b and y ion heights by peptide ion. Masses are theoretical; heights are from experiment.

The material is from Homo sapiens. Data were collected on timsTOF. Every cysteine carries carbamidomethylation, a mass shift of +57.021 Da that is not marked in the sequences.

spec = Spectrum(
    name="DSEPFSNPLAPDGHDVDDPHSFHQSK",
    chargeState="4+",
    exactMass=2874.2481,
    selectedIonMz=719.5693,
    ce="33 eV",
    ions=[(332.109, 68, "b3"), (435.714, 39, "y7²⁺"), (484.241, 100, "y8²⁺"), (499.262, 32, "y4"), (663.262, 38, "b6"), (732.823, 47, "b14²⁺"), (733.363, 12, "y6"), (777.305, 39, "b7"), (790.337, 41, "b15²⁺"), (803.356, 58, "y14²⁺"), (909.396, 48, "y16²⁺"), (944.914, 23, "y17²⁺"), (967.474, 14, "y8"), (1049.983, 33, "y19²⁺"), (1058.479, 24, "b10"), (1082.501, 64, "y9"), (1107.004, 31, "y20²⁺"), (1150.520, 50, "y21²⁺"), (1411.624, 16, "y12")]
)

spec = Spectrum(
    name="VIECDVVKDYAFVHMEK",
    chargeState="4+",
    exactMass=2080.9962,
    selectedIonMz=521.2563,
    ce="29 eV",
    ions=[(407.196, 69, "y3"), (544.255, 95, "y4"), (634.311, 26, "y10²⁺"), (643.323, 45, "y5"), (683.845, 79, "y11²⁺"), (790.392, 31, "y6"), (1139.519, 100, "y9")]
)

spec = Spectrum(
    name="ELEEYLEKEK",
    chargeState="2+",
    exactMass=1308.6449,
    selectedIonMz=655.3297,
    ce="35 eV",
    ions=[(243.134, 68, "b2"), (276.155, 34, "y2"), (372.177, 53, "b3"), (404.250, 87, "y3"), (501.219, 40, "b4"), (533.293, 37, "y4"), (646.377, 100, "y5"), (664.282, 43, "b5"), (777.367, 73, "b6"), (809.440, 88, "y6"), (906.409, 39, "b7"), (938.483, 47, "y7"), (1067.526, 42, "y8"), (1163.547, 34, "b9"), (1180.610, 14, "y9")]
)

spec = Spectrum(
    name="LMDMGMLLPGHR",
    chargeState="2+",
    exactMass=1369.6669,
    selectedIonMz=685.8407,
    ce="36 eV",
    ions=[(245.132, 15, "b2"), (360.159, 25, "b3"), (369.199, 14, "y3"), (466.252, 100, "y4"), (548.221, 14, "b5"), (579.336, 11, "y5"), (679.261, 30, "b6"), (692.420, 14, "y6"), (792.345, 9, "b7"), (823.461, 20, "y7"), (880.482, 38, "y8"), (1011.523, 11, "y9"), (1126.550, 35, "y10"), (1257.590, 8, "y11")]
)

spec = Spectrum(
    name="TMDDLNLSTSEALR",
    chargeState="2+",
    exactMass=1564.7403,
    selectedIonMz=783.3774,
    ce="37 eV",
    ions=[(288.203, 16, "y2"), (348.122, 27, "b3"), (359.240, 16, "y3"), (463.149, 94, "b4"), (488.283, 28, "y4"), (575.315, 28, "y5"), (576.233, 22, "b5"), (676.362, 37, "y6"), (690.276, 32, "b6"), (763.394, 100, "y7"), (803.360, 19, "b7"), (876.479, 24, "y8"), (990.521, 40, "y9"), (1078.472, 19, "b10"), (1103.605, 40, "y10"), (1218.632, 14, "y11"), (1333.659, 12, "y12")]
)

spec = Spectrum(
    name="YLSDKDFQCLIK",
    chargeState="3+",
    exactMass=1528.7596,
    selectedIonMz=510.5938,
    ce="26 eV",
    ions=[(260.197, 20, "y2"), (404.723, 39, "y6²⁺"), (499.235, 29, "b8²⁺"), (526.284, 41, "y8²⁺"), (533.312, 45, "y4"), (583.797, 43, "y9²⁺"), (627.313, 100, "y10²⁺"), (661.370, 31, "y5"), (683.855, 41, "y11²⁺"), (808.439, 41, "y6"), (923.466, 29, "y7"), (997.463, 13, "b8"), (1166.587, 20, "y9"), (1253.620, 15, "y10")]
)

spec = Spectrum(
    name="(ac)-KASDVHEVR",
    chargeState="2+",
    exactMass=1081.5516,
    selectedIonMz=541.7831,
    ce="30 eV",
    ions=[(540.289, 43, "y4"), (543.277, 100, "b5"), (639.357, 44, "y5"), (809.379, 51, "b7"), (841.416, 60, "y7"), (912.453, 28, "y8")]
)

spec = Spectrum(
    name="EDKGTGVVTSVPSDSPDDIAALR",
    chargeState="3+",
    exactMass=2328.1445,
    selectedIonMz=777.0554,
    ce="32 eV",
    ions=[(373.172, 39, "b3"), (393.703, 73, "b8²⁺"), (435.738, 90, "y8²⁺"), (444.227, 56, "b9²⁺"), (487.743, 68, "b10²⁺"), (531.241, 27, "b5"), (537.277, 61, "b11²⁺"), (543.361, 30, "y5"), (580.283, 31, "y11²⁺"), (628.810, 100, "y12²⁺"), (629.320, 46, "b13²⁺"), (658.388, 43, "y6"), (678.344, 54, "y13²⁺"), (686.833, 28, "b14²⁺"), (687.331, 70, "b7"), (721.860, 51, "y14²⁺"), (730.349, 36, "b15²⁺"), (772.384, 24, "y15²⁺"), (773.415, 37, "y7"), (786.399, 54, "b8"), (821.918, 42, "y16²⁺"), (870.468, 20, "y8"), (871.452, 57, "y17²⁺"), (887.447, 24, "b9"), (893.903, 63, "b18²⁺"), (957.500, 65, "y9"), (974.479, 33, "b10"), (978.997, 34, "y20²⁺"), (1043.045, 37, "y21²⁺"), (1072.527, 38, "y10"), (1073.547, 39, "b11"), (1159.559, 22, "y11"), (1256.612, 20, "y12"), (1257.632, 20, "b13"), (1355.680, 24, "y13")]
)

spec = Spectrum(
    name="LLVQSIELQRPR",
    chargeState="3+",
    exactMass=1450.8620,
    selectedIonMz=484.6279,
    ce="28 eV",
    ions=[(272.172, 20, "y2"), (456.275, 50, "y7²⁺"), (499.791, 91, "y8²⁺"), (541.334, 31, "b5"), (563.820, 100, "y9²⁺"), (613.354, 54, "y10²⁺"), (669.415, 47, "y5"), (669.896, 43, "y11²⁺"), (798.458, 28, "y6"), (911.542, 27, "y7"), (998.574, 25, "y8")]
)

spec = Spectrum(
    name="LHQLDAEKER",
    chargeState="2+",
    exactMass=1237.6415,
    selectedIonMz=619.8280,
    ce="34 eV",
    ions=[(251.150, 31, "b2"), (304.162, 7, "y2"), (379.209, 31, "b3"), (432.257, 11, "y3"), (492.293, 18, "b4"), (561.299, 6, "y4"), (607.320, 5, "b5"), (632.336, 22, "y5"), (678.357, 12, "b6"), (747.363, 21, "y6"), (807.400, 9, "b7"), (860.447, 48, "y7"), (935.495, 15, "b8"), (988.506, 100, "y8"), (1064.537, 7, "b9"), (1125.565, 6, "y9")]
)